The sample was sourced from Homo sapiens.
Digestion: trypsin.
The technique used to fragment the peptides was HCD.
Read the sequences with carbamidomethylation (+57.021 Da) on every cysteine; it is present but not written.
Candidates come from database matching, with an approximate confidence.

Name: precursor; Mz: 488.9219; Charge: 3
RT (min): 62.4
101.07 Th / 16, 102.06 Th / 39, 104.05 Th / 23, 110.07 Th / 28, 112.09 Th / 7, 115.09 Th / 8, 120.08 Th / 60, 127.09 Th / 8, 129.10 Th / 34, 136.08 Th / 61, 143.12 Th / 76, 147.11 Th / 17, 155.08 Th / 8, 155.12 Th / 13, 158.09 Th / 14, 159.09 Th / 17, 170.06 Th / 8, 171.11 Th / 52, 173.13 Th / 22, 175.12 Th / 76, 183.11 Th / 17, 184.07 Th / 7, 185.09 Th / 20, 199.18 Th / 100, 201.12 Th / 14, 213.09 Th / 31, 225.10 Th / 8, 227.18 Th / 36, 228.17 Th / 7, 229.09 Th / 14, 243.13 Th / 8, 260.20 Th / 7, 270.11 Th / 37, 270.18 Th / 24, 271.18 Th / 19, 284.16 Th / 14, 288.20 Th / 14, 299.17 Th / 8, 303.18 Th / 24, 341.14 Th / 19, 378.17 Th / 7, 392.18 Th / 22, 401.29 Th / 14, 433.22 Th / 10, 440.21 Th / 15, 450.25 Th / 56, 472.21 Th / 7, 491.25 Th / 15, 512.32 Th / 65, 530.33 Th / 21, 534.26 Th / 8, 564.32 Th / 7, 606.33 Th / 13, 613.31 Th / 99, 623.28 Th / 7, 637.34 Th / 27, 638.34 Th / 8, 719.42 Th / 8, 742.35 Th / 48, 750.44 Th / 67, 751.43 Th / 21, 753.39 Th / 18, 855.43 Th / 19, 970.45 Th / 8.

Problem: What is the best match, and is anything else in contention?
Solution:
- GLVAGPDLEYFQR (near certain, 99%)

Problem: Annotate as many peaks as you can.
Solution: y4 = 613.31, y1 = 175.12, a2 = 143.12, Imm-Y = 136.08, Imm-F = 120.08, y3 = 450.25, b2 = 171.11, y5 = 742.35, Imm-E = 102.06, int. GPD = 270.11, y2 = 303.18, b3 = 270.18, y6 = 855.43, int. AGPD = 341.14, Imm-Q = 101.07, y1-17 = 158.09, y3-17 = 433.22, y8(2+) = 534.26, Imm-R-17 = 112.09

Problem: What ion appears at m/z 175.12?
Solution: m/z 175.12, ion y1, the last residue (R), charge 1+.

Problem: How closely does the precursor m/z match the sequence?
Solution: The expected m/z is 488.9209, making the error +2.0 ppm.

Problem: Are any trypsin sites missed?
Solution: No site was missed.

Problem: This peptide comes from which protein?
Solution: Cytochrome b5 domain-containing protein 1 (CYB5D1, Q6P9G0), residues 5 to 17.